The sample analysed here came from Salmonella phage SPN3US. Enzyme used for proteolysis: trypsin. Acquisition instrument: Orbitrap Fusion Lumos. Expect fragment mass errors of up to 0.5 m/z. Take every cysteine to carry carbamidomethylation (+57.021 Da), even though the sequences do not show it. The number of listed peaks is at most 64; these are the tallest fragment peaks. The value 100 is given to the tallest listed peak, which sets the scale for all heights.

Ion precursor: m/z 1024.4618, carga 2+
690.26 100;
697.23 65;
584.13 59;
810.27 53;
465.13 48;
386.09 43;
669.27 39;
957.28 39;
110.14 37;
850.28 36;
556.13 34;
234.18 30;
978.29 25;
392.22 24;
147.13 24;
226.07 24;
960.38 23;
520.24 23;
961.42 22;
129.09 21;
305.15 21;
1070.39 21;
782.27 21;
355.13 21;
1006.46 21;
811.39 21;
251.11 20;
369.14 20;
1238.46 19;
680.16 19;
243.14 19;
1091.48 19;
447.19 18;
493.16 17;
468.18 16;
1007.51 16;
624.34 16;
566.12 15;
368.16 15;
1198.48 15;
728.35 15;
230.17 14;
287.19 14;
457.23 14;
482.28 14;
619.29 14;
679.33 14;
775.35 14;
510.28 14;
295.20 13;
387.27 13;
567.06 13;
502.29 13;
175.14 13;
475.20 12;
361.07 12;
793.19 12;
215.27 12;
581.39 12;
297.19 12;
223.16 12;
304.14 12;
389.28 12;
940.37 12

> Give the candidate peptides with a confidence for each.
NDGCHLLFIQCPQCASK (high)

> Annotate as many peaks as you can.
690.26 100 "y6";
697.23 65 "b6";
584.13 59 "b5";
810.27 53 "b7";
465.13 48 "y4";
386.09 43 "?";
669.27 39 "a6";
957.28 39 "b8";
110.14 37 "Imm-H";
850.28 36 "y7";
556.13 34 "a5";
234.18 30 "y2";
978.29 25 "y8";
392.22 24 "?";
147.13 24 "y1";
226.07 24 "?";
960.38 23 "y8-H2O";
520.24 23 "?";
961.42 22 "?";
129.09 21 "y1-H2O";
305.15 21 "y3";
1070.39 21 "b9";
782.27 21 "a7";
355.13 21 "?";
1006.46 21 "?";
811.39 21 "b7 isotope";
251.11 20 "?";
369.14 20 "?";
1238.46 19 "y10";
680.16 19 "b6-NH3";
243.14 19 "?";
1091.48 19 "y9";
447.19 18 "b4 or y4-H2O";
493.16 17 "?";
468.18 16 "?";
1007.51 16 "?";
624.34 16 "?";
566.12 15 "b5-H2O";
368.16 15 "?";
1198.48 15 "b10";
728.35 15 "?";
230.17 14 "?";
287.19 14 "y3-H2O or b3";
457.23 14 "?";
482.28 14 "?";
619.29 14 "?";
679.33 14 "?";
775.35 14 "?";
510.28 14 "?";
295.20 13 "?";
387.27 13 "?";
567.06 13 "?";
502.29 13 "?";
175.14 13 "?";
475.20 12 "?";
361.07 12 "?";
793.19 12 "b7-NH3";
215.27 12 "?";
581.39 12 "?";
297.19 12 "?";
223.16 12 "?";
304.14 12 "?";
389.28 12 "?";
940.37 12 "b8-NH3"

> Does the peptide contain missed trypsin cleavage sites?
None.

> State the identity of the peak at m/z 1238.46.
m/z 1238.46, ion y10, the last 10 residues (FIQCPQCASK), charge 1+.